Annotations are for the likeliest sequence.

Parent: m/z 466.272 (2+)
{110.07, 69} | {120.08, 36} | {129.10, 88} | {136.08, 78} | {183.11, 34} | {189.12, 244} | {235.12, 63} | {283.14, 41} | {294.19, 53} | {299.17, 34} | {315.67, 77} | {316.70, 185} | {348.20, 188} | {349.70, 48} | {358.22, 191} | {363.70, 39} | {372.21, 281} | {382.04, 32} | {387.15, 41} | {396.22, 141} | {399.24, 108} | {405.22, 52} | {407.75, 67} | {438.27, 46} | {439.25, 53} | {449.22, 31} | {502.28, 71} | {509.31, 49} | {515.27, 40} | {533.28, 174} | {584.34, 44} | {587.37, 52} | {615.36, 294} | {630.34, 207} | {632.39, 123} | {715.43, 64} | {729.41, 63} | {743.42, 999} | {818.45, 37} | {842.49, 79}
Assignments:
189.12 y2 +VA
584.34 y6
818.45 y8 +PH
348.20 b3 +LPH
502.28 b5 +PG
615.36 b6 +L
743.42 b7 +Q
372.21 b7++
842.49 b8 +V
299.17 y3-H2O
363.70 b7-NH3++
587.37 a6
715.43 a7
235.12 int(PH)
396.22 int(PGLQ)
405.22 int(HPGL)
630.34 int(PHPGLQ)
110.07 imm H
Assignment: LPHPGLQVA (99%)
Theoretical neutral mass: 930.5287 Da
Matched intensity: 64%
Species: Homo sapiens
Observed mass: 930.529 Da
Order taken from the database: P2-H3, P4-G5

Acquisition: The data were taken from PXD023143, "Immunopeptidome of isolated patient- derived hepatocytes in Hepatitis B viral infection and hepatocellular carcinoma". Taxonomy: Homo sapiens. Experimental condition: extract: HLA-I bound peptides (immunoprecipitation). These peptides were analyzed without prior protease digestion. Mass spectrometer: Orbitrap Fusion Lumos. Fragmentation method: HCD.